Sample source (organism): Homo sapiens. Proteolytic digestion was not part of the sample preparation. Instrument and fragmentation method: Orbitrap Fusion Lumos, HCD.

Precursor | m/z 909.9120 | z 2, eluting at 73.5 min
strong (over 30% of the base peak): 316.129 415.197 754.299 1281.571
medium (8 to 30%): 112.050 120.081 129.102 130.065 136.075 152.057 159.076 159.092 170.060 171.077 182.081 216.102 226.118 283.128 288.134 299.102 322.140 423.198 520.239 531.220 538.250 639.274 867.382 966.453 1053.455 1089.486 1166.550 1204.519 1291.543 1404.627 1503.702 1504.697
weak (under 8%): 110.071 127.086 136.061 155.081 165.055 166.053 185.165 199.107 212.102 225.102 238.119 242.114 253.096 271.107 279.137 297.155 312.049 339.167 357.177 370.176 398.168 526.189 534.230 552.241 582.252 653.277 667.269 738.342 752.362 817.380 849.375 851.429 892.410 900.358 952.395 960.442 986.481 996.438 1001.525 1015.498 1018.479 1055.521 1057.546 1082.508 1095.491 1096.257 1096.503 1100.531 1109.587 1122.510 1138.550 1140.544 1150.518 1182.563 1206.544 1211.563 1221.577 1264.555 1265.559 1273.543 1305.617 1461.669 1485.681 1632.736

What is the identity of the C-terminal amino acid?
It is tyrosine (Y).

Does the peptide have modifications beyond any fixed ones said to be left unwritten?
None.

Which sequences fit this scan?
WEVISDEHGIDPTGTY
Match confidence: 0.99

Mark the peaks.
- 110.071: imm H
- 136.075: imm Y
- 159.076: internal-TG
- 159.092: imm W
- 182.081: y1
- 199.107: internal-PT
- 283.128: y2
- 288.134: a2
- 316.129: b2
- 322.140: y3-H2O
- 357.177: internal-PTGT
- 415.197: b3
- 423.198: internal-HGID
- 520.239: y5-H2O
- 538.250: y5
- 653.277: y6
- 960.442: y9
- 996.438: b8
- 1053.455: b9
- 1089.486: y10
- 1138.550: a10
- 1166.550: b10
- 1204.519: y11
- 1273.543: y12-H2O
- 1281.571: b11
- 1291.543: y12
- 1404.627: y13
- 1461.669: b13-H2O
- 1485.681: y14-H2O
- 1503.702: y14
- 1504.697: y14 isotope
- 1632.736: y15

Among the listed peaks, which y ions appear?
y1, y2, y5, y6, y9, y10, y11, y12, y13, y14 and y15.

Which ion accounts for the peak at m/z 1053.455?
That's b9 at m/z 1053.455, in other words the first 9 residues (WEVISDEHG), charge 1+.

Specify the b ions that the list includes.
b2, b3, b8, b9, b10 and b11.

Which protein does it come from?
Tubulin beta-4A chain (TUBB4A, P04350), residues 21 to 36; it is shared, with other genes numbering 2.